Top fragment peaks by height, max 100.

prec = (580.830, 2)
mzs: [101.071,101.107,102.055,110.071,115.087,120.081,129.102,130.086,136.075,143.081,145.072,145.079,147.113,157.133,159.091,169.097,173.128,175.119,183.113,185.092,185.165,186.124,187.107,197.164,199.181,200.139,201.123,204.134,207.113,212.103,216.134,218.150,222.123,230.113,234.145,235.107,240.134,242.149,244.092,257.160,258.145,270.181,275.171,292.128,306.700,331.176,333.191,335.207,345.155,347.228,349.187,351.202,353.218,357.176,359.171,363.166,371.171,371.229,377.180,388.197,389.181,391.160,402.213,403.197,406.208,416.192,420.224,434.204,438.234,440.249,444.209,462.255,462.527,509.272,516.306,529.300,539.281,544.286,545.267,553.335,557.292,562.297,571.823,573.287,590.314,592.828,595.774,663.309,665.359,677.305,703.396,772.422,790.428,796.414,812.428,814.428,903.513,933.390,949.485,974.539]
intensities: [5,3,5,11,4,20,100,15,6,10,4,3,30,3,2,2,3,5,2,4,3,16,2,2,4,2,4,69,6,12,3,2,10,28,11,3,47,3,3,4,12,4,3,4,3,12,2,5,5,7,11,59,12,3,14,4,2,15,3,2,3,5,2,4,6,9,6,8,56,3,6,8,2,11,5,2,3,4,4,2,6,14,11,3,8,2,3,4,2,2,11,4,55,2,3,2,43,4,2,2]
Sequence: EKISLQDLSK
ID confidence: 0.99
PTMs: none
Elemental formula: C50H89N13O18
Explained intensity: 44%
Residues whose order the peaks leave open: none
Annotation:
- 101.071: imm(Q)
- 101.107: imm(K)
- 102.055: a1
- 129.102: y1-H2O
- 130.086: y1-NH3
- 147.113: y1
- 216.134: y2-H2O
- 234.145: y2
- 240.134: b2-H2O
- 258.145: b2
- 347.228: y3
- 353.218: b3-H2O
- 357.176: internal-LQD
- 371.229: b3
- 440.249: b4-H2O
- 444.209: internal-SLQD
- 462.255: y4
- 516.306: y9²⁺
- 553.335: b5-H2O
- 571.823: precursor-H2O²⁺
- 573.287: y5-NH3
- 590.314: y5
- 703.396: y6
- 772.422: y7-H2O
- 790.428: y7
- 796.414: b7-H2O
- 814.428: b7
- 903.513: y8

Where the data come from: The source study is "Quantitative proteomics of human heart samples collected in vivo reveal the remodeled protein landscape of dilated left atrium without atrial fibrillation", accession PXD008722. The sample under study is from Homo sapiens. Deep label-free proteomics of cardiac biopsies taken during mitral valve surgery from patients with mitral valve regurgitation and dilated left atrium but no atrial fibrillation, comparing right atrium, left atrium and left ventricle. These runs cover only right atrial biopsies from three individuals, each pre-fractionated into 12 high-pH fractions. Sample details: material: right atrium biopsy; clinical group: mitral valve regurgitation; fraction: 5. The proteins had been digested by trypsin. Fragmentation by HCD; spectra measured on Q Exactive.